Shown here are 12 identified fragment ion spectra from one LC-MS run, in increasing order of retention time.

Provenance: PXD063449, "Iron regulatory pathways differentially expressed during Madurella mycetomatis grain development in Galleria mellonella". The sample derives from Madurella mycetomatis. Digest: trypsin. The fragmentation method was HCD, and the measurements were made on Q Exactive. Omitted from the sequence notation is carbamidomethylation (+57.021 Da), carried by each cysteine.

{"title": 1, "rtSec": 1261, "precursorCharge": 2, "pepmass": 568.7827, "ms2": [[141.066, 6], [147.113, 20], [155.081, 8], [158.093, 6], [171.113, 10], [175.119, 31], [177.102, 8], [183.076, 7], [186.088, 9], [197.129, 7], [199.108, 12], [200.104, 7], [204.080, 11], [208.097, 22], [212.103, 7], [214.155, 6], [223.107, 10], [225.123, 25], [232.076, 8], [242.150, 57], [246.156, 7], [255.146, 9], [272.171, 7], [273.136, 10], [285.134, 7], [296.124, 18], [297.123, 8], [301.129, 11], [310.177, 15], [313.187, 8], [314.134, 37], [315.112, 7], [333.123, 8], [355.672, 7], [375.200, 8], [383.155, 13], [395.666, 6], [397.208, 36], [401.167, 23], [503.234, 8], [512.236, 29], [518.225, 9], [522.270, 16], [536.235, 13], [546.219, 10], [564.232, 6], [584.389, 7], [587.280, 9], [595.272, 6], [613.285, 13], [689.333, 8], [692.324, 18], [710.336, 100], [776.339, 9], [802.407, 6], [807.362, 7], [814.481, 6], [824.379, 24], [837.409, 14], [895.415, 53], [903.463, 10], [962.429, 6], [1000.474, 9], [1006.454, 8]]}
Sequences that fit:
- LQANPTDSYK	very strong
PTMs: none; Backbone bonds with an ion: 8 of 9; Species: Madurella mycetomatis; Measured neutral mass: 1135.551 Da
Labelled peaks: y_1 147.11; y_2 310.18; y_3 397.21; y_4 512.24; y_5 613.29; y_6 710.34; y_6 2+ 355.67; y_7 824.38; y_8 895.42; b_2 242.15; b_3 313.19; y_5-H2O 595.27; y_6-H2O 692.32; y_9-NH3 1006.45; y_9-H2O 2+ 503.23; b_2-NH3 225.12; a_2 214.16; int(AN-CO) 158.09; int(PT-CO) 171.11; int(AN) 186.09; int(PT) 199.11; int(QA) 200.10; int(NP) 212.10; int(PTD-H2O) 296.12; int(PTD) 314.13; int(PTDS) 401.17; int(PTDSY) 564.23

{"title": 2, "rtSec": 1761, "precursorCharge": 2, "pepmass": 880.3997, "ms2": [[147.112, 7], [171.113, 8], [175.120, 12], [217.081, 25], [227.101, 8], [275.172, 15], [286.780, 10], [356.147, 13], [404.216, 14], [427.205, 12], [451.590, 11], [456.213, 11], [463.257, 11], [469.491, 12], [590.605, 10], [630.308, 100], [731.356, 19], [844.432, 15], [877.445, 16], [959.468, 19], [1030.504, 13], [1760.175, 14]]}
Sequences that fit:
- TDLGGGDNADLTPEEGAK	very strong
PTMs: none; Backbone bonds with an ion: 9 of 17; Species: Madurella mycetomatis; Measured neutral mass: 1758.785 Da
Labelled peaks: y_1 147.11; y_3 275.17; y_4 404.22; y_6 630.31; y_7 731.36; y_8 844.43; y_9 959.47; y_10 1030.50; b_2 217.08; int(LG) 171.11; int(PE) 227.10; int(PEE) 356.15

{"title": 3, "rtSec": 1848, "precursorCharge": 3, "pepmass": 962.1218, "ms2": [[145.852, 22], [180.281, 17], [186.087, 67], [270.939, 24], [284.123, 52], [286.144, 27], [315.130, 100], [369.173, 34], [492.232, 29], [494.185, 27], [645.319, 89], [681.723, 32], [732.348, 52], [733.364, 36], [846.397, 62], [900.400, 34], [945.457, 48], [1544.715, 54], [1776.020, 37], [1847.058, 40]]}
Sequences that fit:
- ANEVADVPADETKAAAEEGAVNSPSGEQK	strong
PTMs: none; Backbone bonds with an ion: 7 of 28; Species: Madurella mycetomatis; Measured neutral mass: 2883.344 Da
Labelled peaks: y_6 645.32; y_7 732.35; y_8 846.40; y_9 945.46; y_16 1544.72; b_2 186.09; b_3 315.13; int(PAD) 284.12

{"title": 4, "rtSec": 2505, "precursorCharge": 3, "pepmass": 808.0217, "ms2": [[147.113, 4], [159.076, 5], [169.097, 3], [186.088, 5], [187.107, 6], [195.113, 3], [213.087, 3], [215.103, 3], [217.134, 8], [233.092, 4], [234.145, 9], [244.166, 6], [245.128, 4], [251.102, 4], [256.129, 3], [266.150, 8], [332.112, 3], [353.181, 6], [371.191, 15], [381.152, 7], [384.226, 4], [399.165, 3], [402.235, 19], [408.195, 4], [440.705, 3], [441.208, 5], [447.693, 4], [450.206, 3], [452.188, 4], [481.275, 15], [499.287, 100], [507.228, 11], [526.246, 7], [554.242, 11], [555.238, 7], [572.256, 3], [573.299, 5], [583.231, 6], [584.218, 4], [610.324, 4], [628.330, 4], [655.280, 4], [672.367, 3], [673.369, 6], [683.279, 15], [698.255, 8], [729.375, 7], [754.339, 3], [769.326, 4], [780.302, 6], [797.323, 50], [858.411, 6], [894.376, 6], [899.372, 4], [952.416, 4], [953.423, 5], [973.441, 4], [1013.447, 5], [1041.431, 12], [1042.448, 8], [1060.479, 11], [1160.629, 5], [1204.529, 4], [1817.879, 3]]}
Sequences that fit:
- VDMAHENPFYSASDETEPPASK	very strong
PTMs: none; Backbone bonds with an ion: 15 of 21; Species: Madurella mycetomatis; Measured neutral mass: 2421.043 Da
Labelled peaks: y_1 147.11; y_2 234.15; y_4 402.24; y_5 499.29; y_6 628.33; y_7 729.38; y_8 858.41; y_9 973.44; y_10 1060.48; b_2 215.10; b_5 554.24; b_6 683.28; b_7 797.32; b_7 2+ 399.17; b_8 894.38; b_8 2+ 447.69; b_9 1041.43; y_4-H2O 384.23; y_5-H2O 481.28; y_6-H2O 610.32; b_7-NH3 780.30; a_2 187.11; a_5 526.25; a_7 769.33; a_9 1013.45; int(SA) 159.08; int(PA) 169.10; int(PP) 195.11; int(PF-CO) 217.13; int(YS-H2O) 233.09; int(PF) 245.13; int(YS) 251.10; int(PAS) 256.13; int(PPA) 266.15; int(PPAS) 353.18; int(HEN) 381.15; int(AHEN) 452.19

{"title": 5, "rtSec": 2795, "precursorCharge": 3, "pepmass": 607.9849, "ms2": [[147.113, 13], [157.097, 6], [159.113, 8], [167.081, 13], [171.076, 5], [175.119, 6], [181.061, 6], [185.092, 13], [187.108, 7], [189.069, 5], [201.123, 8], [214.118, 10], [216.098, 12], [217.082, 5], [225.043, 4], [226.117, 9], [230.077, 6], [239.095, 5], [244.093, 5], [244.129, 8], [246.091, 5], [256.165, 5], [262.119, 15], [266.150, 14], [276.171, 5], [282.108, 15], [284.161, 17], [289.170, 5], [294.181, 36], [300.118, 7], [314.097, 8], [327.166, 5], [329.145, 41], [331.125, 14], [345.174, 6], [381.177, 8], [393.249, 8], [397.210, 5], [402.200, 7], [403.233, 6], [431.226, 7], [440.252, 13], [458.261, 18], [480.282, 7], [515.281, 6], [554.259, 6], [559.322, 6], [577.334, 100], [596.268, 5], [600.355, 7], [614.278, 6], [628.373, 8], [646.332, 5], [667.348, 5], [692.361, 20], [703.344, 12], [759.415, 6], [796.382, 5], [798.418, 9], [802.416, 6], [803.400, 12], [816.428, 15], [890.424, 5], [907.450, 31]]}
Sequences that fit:
- TDKLIGMGVSQDPSVFK	very strong
PTMs: none; Backbone bonds with an ion: 11 of 16; Species: Madurella mycetomatis; Measured neutral mass: 1820.933 Da
Labelled peaks: y_1 147.11; y_2 294.18; y_3 393.25; y_4 480.28; y_5 577.33; y_5 2+ 289.17; y_6 692.36; y_8 907.45; b_2 217.08; b_3 345.17; b_4 458.26; b_8 816.43; y_2-H2O 276.17; y_5-H2O 559.32; y_7-H2O 802.42; y_7-NH3 803.40; y_7-NH3 2+ 402.20; y_8-NH3 890.42; b_3-H2O 327.17; b_4-H2O 440.25; b_8-H2O 798.42; int(GV) 157.10; int(VS-CO) 159.11; int(PS-H2O) 167.08; int(PS) 185.09; int(VS) 187.11; int(GM) 189.07; int(SQ) 216.10; int(QD) 244.09; int(DK) 244.13; int(GMG) 246.09; int(PSV-H2O) 266.15; int(DPS-H2O) 282.11; int(PSV) 284.16; int(DPS) 300.12; int(SQD) 331.13; int(PSVF) 431.23

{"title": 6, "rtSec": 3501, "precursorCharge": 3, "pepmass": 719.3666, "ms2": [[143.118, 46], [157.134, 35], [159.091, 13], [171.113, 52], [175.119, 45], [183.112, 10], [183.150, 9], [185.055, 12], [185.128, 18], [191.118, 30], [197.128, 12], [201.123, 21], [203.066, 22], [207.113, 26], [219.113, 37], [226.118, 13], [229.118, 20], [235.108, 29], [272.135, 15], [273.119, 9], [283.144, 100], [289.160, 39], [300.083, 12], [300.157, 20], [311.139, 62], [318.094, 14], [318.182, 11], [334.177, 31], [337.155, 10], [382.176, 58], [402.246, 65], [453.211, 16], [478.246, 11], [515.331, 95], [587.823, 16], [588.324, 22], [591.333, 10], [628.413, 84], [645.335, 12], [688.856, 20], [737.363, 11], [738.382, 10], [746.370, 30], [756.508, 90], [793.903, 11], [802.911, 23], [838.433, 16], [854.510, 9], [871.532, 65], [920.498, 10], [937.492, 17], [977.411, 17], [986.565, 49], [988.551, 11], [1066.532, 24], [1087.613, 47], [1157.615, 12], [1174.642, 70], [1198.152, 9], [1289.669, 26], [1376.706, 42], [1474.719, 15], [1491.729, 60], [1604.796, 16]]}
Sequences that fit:
- VAYFALDSDSTDDKIILNR	very strong
PTMs: none; Backbone bonds with an ion: 17 of 18; Species: Madurella mycetomatis; Measured neutral mass: 2155.078 Da
Labelled peaks: y_1 175.12; y_2 289.16; y_3 402.25; y_4 515.33; y_5 628.41; y_6 756.51; y_7 871.53; y_8 986.57; y_9 1087.61; y_10 1174.64; y_10 2+ 587.82; y_11 1289.67; y_11 2+ 645.34; y_12 1376.71; y_12 2+ 688.86; y_13 1491.73; y_13 2+ 746.37; y_14 1604.80; y_14 2+ 802.91; y_15 2+ 838.43; b_2 171.11; b_3 334.18; y_2-NH3 272.14; y_7-NH3 854.51; y_10-NH3 1157.62; y_13-NH3 1474.72; y_13-H2O 2+ 737.36; y_14-H2O 2+ 793.90; a_2 143.12; int(AL-CO) 157.13; int(DS-H2O) 185.06; int(AL) 185.13; int(FA-CO) 191.12; int(LD-CO) 201.12; int(DS) 203.07; int(AY-CO) 207.11; int(FA) 219.11; int(LD) 229.12; int(AY) 235.11; int(YF-CO) 283.14; int(DSD-H2O) 300.08; int(ALD) 300.16; int(YF) 311.14; int(DSD) 318.09; int(AYF) 382.18; int(AYFA) 453.21; y_10 2+ M+1 588.32

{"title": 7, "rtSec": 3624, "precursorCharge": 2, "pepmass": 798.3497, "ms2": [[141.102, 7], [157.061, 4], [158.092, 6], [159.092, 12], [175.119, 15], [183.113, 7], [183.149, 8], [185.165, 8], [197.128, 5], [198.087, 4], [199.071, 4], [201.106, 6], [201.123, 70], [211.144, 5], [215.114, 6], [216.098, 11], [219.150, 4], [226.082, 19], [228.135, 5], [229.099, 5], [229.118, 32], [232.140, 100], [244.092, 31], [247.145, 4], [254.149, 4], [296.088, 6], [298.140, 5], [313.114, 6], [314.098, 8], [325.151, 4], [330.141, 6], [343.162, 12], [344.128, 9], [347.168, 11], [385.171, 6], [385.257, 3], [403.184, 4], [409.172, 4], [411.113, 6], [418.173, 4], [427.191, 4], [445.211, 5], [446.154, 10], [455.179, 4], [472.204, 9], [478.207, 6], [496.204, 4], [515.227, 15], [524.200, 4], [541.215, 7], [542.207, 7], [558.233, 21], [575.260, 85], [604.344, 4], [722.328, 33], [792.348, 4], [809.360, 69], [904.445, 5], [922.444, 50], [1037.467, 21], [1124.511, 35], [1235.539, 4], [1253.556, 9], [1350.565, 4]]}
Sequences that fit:
- DLNESDISFPMDGR	strong
PTMs: none; Backbone bonds with an ion: 12 of 13; Species: Madurella mycetomatis; Measured neutral mass: 1594.685 Da
Labelled peaks: y_1 175.12; y_2 232.14; y_3 347.17; y_4 478.21; y_5 575.26; y_6 722.33; y_7 809.36; y_8 922.44; y_9 1037.47; y_10 1124.51; y_11 1253.56; b_2 229.12; b_3 343.16; b_4 472.20; y_1-NH3 158.09; y_2-NH3 215.11; y_3-NH3 330.14; y_5-NH3 558.23; y_11-H2O 1235.54; y_12-NH3 1350.57; b_3-H2O 325.15; b_4-NH3 455.18; b_5-NH3 542.21; a_2 201.12; int(PM-CO) 201.11; int(NE-CO) 216.10; int(NE-H2O) 226.08; int(LN) 228.14; int(PM) 229.10; int(NE) 244.09; int(PMD) 344.13; int(SDIS) 403.18; int(NESD) 446.15

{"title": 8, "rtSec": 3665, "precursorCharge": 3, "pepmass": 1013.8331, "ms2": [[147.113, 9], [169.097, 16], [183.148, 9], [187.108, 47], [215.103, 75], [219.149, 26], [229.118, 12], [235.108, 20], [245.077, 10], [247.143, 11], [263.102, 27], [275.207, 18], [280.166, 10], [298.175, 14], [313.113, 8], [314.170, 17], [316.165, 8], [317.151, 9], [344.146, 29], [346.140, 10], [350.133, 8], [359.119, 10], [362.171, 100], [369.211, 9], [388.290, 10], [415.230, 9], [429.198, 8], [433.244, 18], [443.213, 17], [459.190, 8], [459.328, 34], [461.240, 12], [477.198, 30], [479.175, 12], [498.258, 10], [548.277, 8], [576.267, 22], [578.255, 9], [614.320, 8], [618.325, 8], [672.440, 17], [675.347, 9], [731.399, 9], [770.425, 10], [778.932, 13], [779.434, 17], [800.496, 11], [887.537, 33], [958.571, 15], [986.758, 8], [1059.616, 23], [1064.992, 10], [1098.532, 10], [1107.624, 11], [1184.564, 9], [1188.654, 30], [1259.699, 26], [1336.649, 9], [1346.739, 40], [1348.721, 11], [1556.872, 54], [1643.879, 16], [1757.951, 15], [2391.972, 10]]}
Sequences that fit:
- VDFVDVEYADENSPLSAETASQNVALKK	very strong
PTMs: none; Backbone bonds with an ion: 19 of 27; Species: Madurella mycetomatis; Measured neutral mass: 3038.477 Da
Labelled peaks: y_1 147.11; y_2 275.21; y_3 388.29; y_4 459.33; y_6 672.44; y_7 800.50; y_8 887.54; y_9 958.57; y_10 1059.62; y_11 1188.65; y_12 1259.70; y_13 1346.74; y_15 1556.87; y_15 2+ 778.93; y_16 1643.88; y_17 1757.95; b_2 215.10; b_3 362.17; b_4 461.24; b_5 576.27; y_15-NH3 2+ 770.43; a_2 187.11; a_4 433.24; int(FV-CO) 219.15; int(VE) 229.12; int(YA) 235.11; int(DE) 245.08; int(FV) 247.14; int(DF) 263.10; int(SPL-H2O) 280.17; int(SPL) 298.18; int(VDV) 314.17; int(DVE) 344.15; int(YAD) 350.13; int(DEN) 359.12; int(PLSA) 369.21; int(VDVE) 443.21; int(DFVD) 477.20; int(EYAD) 479.18; int(PLSAE) 498.26; y_15 2+ M+1 779.43

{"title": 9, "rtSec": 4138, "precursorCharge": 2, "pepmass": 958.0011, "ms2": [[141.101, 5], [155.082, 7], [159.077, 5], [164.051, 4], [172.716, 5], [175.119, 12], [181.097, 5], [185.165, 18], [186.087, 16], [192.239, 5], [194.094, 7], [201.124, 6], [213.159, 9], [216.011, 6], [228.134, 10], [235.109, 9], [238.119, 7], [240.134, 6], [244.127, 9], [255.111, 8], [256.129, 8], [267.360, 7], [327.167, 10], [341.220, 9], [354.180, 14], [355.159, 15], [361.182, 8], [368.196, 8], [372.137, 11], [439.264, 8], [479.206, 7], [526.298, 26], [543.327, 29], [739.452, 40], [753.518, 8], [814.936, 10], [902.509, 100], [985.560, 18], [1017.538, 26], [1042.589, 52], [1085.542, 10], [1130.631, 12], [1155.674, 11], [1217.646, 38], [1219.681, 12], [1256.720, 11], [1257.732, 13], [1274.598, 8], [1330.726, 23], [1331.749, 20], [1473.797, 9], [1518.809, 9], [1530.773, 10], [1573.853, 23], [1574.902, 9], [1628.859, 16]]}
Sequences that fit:
- VSTPGGCTIGGLLVLEEGR	strong
PTMs: only the fixed ones; Backbone bonds with an ion: 7 of 18; Species: Madurella mycetomatis; Measured neutral mass: 1913.988 Da
Labelled peaks: y_1 175.12; y_3 361.18; y_9 985.56; y_10 1042.59; y_11 1155.67; y_12 1256.72; y_15 1530.77; y_12 M+1 1257.73
Likely also present: LVQGSVLSIDYPVPSAIR, charge 2, m/z 957.54; its peaks: b_2 213.16; b_3 341.22; y_5 543.33; y_8 902.51; y_9 1017.54; y_11 1217.65; y_15 1573.85

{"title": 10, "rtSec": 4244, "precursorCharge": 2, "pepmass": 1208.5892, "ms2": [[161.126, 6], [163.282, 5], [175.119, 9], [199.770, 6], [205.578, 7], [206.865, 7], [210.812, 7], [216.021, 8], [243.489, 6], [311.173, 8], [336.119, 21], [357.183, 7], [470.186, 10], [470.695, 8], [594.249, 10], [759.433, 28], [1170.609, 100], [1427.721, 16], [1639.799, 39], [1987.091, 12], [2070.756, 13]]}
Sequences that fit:
- YGDIAGSLPDAADPAQDLETQLR	strong
PTMs: none; Backbone bonds with an ion: 6 of 22; Species: Madurella mycetomatis; Measured neutral mass: 2415.164 Da
Labelled peaks: y_1 175.12; y_6 759.43; y_10 1170.61; y_13 1427.72; y_15 1639.80; b_3 336.12; int(PDAAD) 470.19

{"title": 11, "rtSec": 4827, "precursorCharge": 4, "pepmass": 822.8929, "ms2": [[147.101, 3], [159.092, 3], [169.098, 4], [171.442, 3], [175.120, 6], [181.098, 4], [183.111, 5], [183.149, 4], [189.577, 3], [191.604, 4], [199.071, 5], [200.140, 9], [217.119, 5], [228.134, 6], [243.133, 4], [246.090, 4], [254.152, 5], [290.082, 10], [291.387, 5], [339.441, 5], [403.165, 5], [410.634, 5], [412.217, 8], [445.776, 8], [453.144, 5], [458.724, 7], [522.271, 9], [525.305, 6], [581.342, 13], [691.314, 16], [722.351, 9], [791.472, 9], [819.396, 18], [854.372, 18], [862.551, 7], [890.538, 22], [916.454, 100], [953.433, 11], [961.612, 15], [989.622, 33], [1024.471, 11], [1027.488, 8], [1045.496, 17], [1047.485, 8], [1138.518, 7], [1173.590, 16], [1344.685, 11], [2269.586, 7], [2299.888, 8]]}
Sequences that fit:
- KTNMTDYVANLYCELEGLKEPPAEFAER	strong
PTMs: only the fixed ones; Backbone bonds with an ion: 12 of 27; Species: Madurella mycetomatis; Measured neutral mass: 3287.542 Da
Labelled peaks: y_1 175.12; y_4 522.27; y_6 722.35; y_7 819.40; y_8 916.45; y_8 2+ 458.72; y_9 1045.50; y_10 1173.59; b_6 691.31; b_7 854.37; b_8 953.43; b_9 1024.47; b_10 1138.52; y_9-H2O 1027.49; int(PA) 169.10; int(NL-CO) 200.14; int(NL) 228.13; int(EL) 243.13; int(NM) 246.09; int(CE) 290.08; int(CEL) 403.17; int(YCE) 453.14

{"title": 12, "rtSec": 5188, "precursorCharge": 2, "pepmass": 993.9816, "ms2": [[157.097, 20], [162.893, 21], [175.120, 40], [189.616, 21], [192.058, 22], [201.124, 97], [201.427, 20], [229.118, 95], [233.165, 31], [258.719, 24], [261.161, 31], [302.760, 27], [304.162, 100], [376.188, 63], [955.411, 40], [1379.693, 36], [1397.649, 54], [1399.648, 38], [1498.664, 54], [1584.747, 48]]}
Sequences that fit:
- DIFLTGGNTLFQNFDER	strong
PTMs: none; Backbone bonds with an ion: 7 of 16; Species: Madurella mycetomatis; Measured neutral mass: 1985.949 Da
Labelled peaks: y_1 175.12; y_2 304.16; y_7 955.41; y_12 1397.65; y_13 1498.66; b_2 229.12; b_3 376.19; a_2 201.12; int(IF-CO) 233.17; int(IF) 261.16